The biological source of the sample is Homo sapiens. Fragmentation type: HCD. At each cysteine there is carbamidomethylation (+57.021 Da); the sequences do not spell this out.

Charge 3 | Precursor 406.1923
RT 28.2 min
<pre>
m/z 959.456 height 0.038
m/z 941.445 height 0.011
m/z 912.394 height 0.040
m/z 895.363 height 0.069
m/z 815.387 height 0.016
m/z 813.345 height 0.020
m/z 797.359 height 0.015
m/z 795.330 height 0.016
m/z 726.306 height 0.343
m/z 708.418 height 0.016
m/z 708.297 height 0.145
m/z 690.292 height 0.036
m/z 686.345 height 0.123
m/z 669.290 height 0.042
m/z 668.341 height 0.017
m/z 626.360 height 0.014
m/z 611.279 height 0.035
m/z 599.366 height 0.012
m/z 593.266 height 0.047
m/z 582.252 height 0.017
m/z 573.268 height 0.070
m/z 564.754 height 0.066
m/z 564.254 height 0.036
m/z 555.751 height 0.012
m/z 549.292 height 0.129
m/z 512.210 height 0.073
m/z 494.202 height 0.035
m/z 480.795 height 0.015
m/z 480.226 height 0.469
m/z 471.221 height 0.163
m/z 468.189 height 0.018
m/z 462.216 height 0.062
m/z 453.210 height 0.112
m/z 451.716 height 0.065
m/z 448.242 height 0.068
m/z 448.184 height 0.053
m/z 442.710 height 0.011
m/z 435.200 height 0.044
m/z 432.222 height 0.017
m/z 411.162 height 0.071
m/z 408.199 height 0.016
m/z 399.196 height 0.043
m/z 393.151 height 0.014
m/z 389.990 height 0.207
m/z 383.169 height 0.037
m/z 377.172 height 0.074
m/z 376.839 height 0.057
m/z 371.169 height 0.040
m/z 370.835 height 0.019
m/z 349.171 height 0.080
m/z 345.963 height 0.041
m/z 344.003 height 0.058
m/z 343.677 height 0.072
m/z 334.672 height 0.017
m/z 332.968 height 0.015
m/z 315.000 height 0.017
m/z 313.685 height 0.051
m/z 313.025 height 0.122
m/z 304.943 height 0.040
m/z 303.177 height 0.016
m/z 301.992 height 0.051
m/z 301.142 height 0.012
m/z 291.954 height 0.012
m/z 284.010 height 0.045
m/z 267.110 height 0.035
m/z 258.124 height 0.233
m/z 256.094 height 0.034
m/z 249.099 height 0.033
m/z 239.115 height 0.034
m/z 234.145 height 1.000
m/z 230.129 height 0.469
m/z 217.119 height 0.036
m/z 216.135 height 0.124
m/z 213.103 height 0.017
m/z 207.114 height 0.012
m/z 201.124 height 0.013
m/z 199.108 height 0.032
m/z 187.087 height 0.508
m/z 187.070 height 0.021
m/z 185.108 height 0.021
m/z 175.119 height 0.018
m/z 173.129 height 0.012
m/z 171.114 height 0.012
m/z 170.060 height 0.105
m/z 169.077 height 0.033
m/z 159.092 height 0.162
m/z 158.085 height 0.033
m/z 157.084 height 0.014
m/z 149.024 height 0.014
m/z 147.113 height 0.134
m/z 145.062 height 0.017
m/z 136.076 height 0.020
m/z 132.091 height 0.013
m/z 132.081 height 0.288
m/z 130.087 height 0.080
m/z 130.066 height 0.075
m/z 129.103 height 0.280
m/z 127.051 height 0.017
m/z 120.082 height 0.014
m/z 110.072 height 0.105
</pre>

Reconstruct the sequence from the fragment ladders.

The precursor's neutral mass is 1215.555 Da, given m/z 406.1923 and charge 3+.

For the y series, read from the C-terminus and start from water plus a proton (19.018):
y1 147.113: +128.095 = K
y2 234.145: +87.032 = S
y3 349.171: +115.026 = D
y4 448.242: +99.071 = V
y5 549.292: +101.050 = T
y6 686.345: +137.053 = H
y7 815.387: +129.042 = E
Last y ion to MH+: 401.18 = residues not identified by this step

These steps get as far as <401.18>EHTVDSK, leaving the gaps open.

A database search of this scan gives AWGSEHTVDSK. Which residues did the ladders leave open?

Gap 401.18 -> AWGS (401.170)
Calculated mass 1215.552 Da; observed 1215.555 Da.

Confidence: 0.99
Peaks accounted for: 110.072 -> imm H, 127.051 -> int. GS-H2O, 129.103 -> y1-H2O, 130.087 -> y1-NH3, 145.062 -> int. GS, 147.113 -> y1, 159.092 -> imm W, 173.129 -> int. TV-CO, 201.124 -> int. TV, 216.135 -> y2-H2O, 217.119 -> y2-NH3, 230.129 -> a2, 234.145 -> y2, 239.115 -> int. HT, 249.099 -> int. EH-H2O, 258.124 -> b2, 267.110 -> int. EH, 334.672 -> y6-H2O^2+, 343.677 -> y6^2+, 349.171 -> y3, 399.196 -> y7-H2O^2+, 408.199 -> y7^2+, 411.162 -> int. GSEH, 442.710 -> y8-H2O^2+, 448.242 -> y4, 451.716 -> y8^2+, 453.210 -> int. HTVD, 471.221 -> y9-H2O^2+, 480.226 -> y9^2+, 549.292 -> y5, 564.754 -> y10-NH3^2+, 573.268 -> y10^2+, 668.341 -> y6-H2O, 686.345 -> y6, 815.387 -> y7